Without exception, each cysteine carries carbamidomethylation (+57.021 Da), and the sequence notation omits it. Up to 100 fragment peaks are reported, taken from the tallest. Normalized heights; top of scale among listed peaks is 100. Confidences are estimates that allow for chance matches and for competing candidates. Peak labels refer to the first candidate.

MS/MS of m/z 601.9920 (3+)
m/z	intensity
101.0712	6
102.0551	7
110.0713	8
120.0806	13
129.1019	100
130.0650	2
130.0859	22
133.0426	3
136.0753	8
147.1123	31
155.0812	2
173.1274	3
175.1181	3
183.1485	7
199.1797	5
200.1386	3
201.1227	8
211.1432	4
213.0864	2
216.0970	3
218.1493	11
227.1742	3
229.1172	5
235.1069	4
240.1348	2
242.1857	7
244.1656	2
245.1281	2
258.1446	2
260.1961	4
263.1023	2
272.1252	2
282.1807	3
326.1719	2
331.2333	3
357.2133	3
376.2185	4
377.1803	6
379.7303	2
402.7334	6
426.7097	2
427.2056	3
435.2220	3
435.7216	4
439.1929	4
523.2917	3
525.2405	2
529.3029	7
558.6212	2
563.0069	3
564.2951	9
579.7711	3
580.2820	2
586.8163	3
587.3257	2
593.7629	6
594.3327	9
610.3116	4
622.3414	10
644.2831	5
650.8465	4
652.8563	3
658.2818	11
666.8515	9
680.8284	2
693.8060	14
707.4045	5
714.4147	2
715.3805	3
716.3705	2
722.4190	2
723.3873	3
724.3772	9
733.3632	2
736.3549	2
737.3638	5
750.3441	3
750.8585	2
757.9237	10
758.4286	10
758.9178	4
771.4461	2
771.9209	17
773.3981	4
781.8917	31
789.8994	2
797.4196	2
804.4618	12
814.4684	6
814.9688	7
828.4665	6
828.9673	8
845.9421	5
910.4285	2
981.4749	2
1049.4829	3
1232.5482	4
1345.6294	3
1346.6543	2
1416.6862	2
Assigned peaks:
m/z 147.11: y1
m/z 218.15: y2
m/z 331.23: y3
m/z 379.73: y7 2+
m/z 529.30: y10 2+
m/z 586.82: y11 2+
m/z 650.85: y12 2+
m/z 724.38: y13 2+
m/z 781.89: y14 2+
m/z 845.94: y15 2+
m/z 564.30: y15 3+
m/z 242.19: b2
m/z 357.21: b3
m/z 737.36: b13 2+
m/z 129.10: y1-H2O
m/z 130.09: y1-NH3
m/z 200.14: y2-H2O
m/z 201.12: y2-NH3
m/z 715.38: y13-H2O 2+
m/z 272.13: internal EAA
m/z 101.07: immonium Q
m/z 102.06: immonium E
m/z 120.08: immonium F
Call: LKDFQDALDREAALAK (confidence 99%)
Molecular formula: C79H130N22O26
Theoretical neutral mass: 1802.9527 Da
Bond coverage: 10 of 15
Source protein: Sperm flagellar protein 2 (SPEF2, Q9C093)
Location: 378-393
Organism: Homo sapiens
Precursor neutral mass: 1802.954 Da

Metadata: Source organism: Homo sapiens. Enzyme used for proteolysis: trypsin. Peptide fragmentation: HCD.